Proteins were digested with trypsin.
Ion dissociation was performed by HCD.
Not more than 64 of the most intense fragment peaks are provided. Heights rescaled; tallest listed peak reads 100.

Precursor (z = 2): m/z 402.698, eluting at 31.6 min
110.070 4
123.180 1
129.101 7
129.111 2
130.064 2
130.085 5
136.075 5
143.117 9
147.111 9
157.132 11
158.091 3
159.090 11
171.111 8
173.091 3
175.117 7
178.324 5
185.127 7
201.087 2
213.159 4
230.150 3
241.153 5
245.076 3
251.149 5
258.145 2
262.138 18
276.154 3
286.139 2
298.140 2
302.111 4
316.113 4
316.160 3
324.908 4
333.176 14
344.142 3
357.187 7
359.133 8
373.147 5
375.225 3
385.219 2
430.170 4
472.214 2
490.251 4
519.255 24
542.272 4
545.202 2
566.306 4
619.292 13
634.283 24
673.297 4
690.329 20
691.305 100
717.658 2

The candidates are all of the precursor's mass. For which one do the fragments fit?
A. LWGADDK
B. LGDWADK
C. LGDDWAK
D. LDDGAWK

Option B, LGDWADK.

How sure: confident, 99%
Ion assignments: y6+ 691.31, y5+ 634.28, y4+ 519.26, y2+ 262.14, y3+ 333.18, imm(W) 159.09, y1+ 147.11, a2+ 143.12, b2+ 171.11, int(GDW) 359.13, y1-H2O+ 129.10, y1-NH3+ 130.09, int(DWA) 373.15, y6-H2O+ 673.30, int(GDWA) 430.17, int(DW) 302.11, b4+ 472.21, a3+ 258.15, b3+ 286.14